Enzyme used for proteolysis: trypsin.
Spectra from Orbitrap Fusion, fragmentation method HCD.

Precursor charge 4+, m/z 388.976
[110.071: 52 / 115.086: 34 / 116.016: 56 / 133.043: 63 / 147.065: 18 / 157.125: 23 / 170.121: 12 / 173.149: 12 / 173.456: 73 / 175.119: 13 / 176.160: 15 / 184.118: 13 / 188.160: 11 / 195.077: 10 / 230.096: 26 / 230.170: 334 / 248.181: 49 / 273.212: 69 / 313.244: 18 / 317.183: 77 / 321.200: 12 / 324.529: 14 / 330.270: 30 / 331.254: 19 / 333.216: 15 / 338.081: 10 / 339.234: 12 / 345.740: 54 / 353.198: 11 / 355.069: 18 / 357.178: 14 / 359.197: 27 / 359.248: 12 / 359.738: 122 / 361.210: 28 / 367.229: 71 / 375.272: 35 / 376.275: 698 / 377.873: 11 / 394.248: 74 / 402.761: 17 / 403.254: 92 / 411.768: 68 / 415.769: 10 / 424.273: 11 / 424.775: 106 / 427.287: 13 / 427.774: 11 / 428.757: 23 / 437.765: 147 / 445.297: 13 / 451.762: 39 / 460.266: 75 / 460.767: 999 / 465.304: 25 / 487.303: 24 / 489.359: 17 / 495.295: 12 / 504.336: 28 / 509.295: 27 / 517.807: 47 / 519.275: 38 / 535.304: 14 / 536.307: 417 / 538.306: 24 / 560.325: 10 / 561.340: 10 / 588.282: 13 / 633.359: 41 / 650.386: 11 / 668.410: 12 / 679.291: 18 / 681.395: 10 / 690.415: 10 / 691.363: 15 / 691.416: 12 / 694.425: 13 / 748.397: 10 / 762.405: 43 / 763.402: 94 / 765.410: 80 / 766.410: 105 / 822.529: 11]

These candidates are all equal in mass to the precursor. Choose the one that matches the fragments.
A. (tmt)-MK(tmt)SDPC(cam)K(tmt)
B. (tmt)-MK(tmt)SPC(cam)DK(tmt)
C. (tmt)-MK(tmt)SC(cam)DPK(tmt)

A = (tmt)-MK(tmt)SDPC(cam)K(tmt).

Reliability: 99%
Interpreted peaks:
m/z 133.043: immonium C(cam)
m/z 230.170: whole tag
m/z 317.183: y(3)(2+)
m/z 333.216: a(1)
m/z 359.248: y(1)-NH3
m/z 359.738: b(2)(2+)
m/z 361.210: b(1)
m/z 376.275: y(1)
m/z 394.248: b(3)-H2O(2+)
m/z 403.254: b(3)(2+)
m/z 427.287: int(K(tmt)S-H2O)
m/z 445.297: int(K(tmt)S)
m/z 451.762: b(4)-H2O(2+)
m/z 460.767: b(4)(2+)
m/z 509.295: b(5)(2+)
m/z 519.275: y(2)-NH3
m/z 536.307: y(2)
m/z 560.325: int(K(tmt)SD)
m/z 633.359: y(3)